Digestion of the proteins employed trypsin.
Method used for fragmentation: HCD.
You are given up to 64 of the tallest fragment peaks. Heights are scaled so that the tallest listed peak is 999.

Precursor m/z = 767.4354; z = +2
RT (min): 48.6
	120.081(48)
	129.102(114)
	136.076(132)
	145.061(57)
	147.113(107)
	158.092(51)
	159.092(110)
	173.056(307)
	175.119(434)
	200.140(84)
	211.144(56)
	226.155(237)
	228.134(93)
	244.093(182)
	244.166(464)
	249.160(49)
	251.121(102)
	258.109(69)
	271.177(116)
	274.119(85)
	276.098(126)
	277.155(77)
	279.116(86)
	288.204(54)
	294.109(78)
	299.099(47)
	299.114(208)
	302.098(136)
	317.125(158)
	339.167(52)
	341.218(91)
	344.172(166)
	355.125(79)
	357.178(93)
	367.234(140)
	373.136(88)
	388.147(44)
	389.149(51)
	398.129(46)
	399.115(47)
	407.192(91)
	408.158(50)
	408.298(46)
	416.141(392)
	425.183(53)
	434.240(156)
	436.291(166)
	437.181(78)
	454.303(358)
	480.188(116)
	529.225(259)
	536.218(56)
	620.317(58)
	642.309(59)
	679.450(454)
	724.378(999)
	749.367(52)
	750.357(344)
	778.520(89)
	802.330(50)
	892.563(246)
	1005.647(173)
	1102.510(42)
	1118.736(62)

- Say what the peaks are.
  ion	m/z
y_1-H2O	129.102
a_1	145.061
y_1	147.113
b_1	173.056
y_2-H2O	226.155
y_2	244.166
b_2	302.098
internal-ENL-H2O	339.167
internal-NLL	341.218
internal-ENL	357.178
a_3	388.147
b_3-H2O	398.129
b_3-NH3	399.115
b_3	416.141
y_4-H2O	436.291
y_4	454.303
b_4	529.225
b_5	642.309
y_6	679.450
y_7	778.520
y_8	892.563
y_9	1005.647
y_10	1118.736

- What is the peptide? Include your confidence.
  * [Carbamyl]-EENLLNVPKPLPK	0.99